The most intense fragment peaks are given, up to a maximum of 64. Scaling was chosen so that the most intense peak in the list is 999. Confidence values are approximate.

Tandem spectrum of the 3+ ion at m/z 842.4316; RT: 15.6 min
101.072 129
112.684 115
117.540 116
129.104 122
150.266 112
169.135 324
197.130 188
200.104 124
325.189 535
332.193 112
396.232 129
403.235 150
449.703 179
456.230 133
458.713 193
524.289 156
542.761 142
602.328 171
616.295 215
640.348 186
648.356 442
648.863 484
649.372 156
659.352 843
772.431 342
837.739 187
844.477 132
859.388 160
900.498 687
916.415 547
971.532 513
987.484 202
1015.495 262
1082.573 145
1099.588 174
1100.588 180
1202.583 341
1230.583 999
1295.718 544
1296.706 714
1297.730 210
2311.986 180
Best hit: GARGETDTAGVSGAPVQAGAIGAQAQGK - 90%
Elemental formula: C103H173N35O39 | Monoisotopic mass: 2524.2630 Da | Precursor mass error: +3.9 ppm | Matched intensity: 78% | Backbone bonds with an ion: 12 of 27 | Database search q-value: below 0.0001 | From protein: Glycosyl transferase group 1 (DEACI_0251, A0A8S0Y1L7) | Location: 97-124 | Organism: Acididesulfobacillus acetoxydans | Order not shown by the fragments: G1-A9, S12-A14, P15-V16, G19-A20, A23-Q24, Q26-K28
Fragment ions: 332.19 = y3 | 403.24 = y4 | 602.33 = y6 | 659.35 = y7 | 772.43 = y8 | 900.50 = y10 | 971.53 = y11 | 1099.59 = y12 | 1295.72 = y14 | 648.36 = y14^2 | 859.39 = b9 | 916.42 = b10 | 458.71 = b10^2 | 1015.50 = b11 | 1230.58 = b14 | 129.10 = y1-18 | 1082.57 = y12-17 | 449.70 = b10-18^2 | 542.76 = b12-18^2 | 101.07 = a2 | 987.48 = a11 | 1202.58 = a14 | 169.14 = internal PV-28 | 197.13 = internal PV | 200.10 = internal QA | 325.19 = internal PVQ | 524.29 = internal PVQAGA | 648.86 = y14^2 13C | 1100.59 = y12 13C

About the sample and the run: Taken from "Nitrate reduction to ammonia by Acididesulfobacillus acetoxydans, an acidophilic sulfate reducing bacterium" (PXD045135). Source organism: Acididesulfobacillus acetoxydans. Sample details: strain: DSM 29876; material: cells; medium: anoxic basal medium with glycerol and yeast extract; time: mid-exponential phase; treatment: sulfate as electron acceptor (20 mM sulfate). Proteolysis: trypsin. Acquisition: HCD on Orbitrap Exploris 480.